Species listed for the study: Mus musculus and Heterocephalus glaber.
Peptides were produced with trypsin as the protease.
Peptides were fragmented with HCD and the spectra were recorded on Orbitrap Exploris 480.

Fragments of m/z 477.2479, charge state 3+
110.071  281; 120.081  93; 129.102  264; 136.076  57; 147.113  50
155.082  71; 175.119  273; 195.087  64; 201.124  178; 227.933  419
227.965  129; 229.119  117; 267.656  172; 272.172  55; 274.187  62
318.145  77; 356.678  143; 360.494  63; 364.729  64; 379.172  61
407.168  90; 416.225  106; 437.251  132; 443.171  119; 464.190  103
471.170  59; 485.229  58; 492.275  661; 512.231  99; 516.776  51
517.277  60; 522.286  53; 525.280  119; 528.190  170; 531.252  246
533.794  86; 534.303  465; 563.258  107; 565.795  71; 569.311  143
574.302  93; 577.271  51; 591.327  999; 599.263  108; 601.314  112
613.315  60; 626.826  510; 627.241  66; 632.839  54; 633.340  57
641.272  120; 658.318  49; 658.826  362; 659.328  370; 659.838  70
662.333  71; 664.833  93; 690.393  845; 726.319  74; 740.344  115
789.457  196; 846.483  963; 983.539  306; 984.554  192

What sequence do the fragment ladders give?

The precursor sits at m/z 477.2479 with charge 3+, so the neutral mass is 1428.722 Da.

y series read C-terminus first; origin at water plus a proton (19.018):
y1 175.119: +156.101 = R
y2 274.187: +99.068 = V
y3 437.251: +163.064 = Y
y4 534.303: +97.052 = P
y5 591.327: +57.024 = G
y6 690.393: +99.066 = V
y7 789.457: +99.064 = V
y8 846.483: +57.026 = G
y9 983.539: +137.056 = H
Mass difference, last y ion to MH+: 446.19 = residues not identified by this step

The b series goes from the N-terminus, and its starting value is a proton (1.007):
b2 229.119: +228.112 = maybe D + L/I, or E + V, or M + P; order not shown
b? 641.272: +412.153 = residues not identified by this step
b? 740.344: +99.072 = V

Given the precursor mass, the b ion at 229.119 and the y ion at 983.539 break bonds that are 218.08 apart: maybe A + M(+15.99), or M + S; order not shown

Sequence with mass gaps: (228.112 Da)(218.08 Da)HGVVGPYVR.

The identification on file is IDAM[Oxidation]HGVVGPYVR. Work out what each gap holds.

The gap of 228.112 is ID, calculated 228.111.
The gap of 218.08 is AM[Oxidation], calculated 218.073.
Whole peptide: calculated 1428.718 Da, measured 1428.722.

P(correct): 99%
Assigned peaks: y1 at 175.119, y2 at 274.187, y3 at 437.251, y4 at 534.303, y4²⁺ at 267.656, y5 at 591.327, y6 at 690.393, y7 at 789.457, y8 at 846.483, y9 at 983.539, y9²⁺ at 492.275, y10²⁺ at 565.795, y11²⁺ at 601.314, y12²⁺ at 658.826, b2 at 229.119, b6 at 641.272, b7 at 740.344, y4-NH3 at 517.277, y5-NH3 at 574.302, y10-CH4SO²⁺ at 533.794, y11-CH4SO²⁺ at 569.311, y12-CH4SO²⁺ at 626.826, b6-CH4SO at 577.271, a2 at 201.124, internal GP at 155.082, internal HG at 195.087, internal GPY at 318.145, internal DAM[Oxidation]H at 471.170, immonium H at 110.071, immonium Y at 136.076, y12²⁺+i at 659.328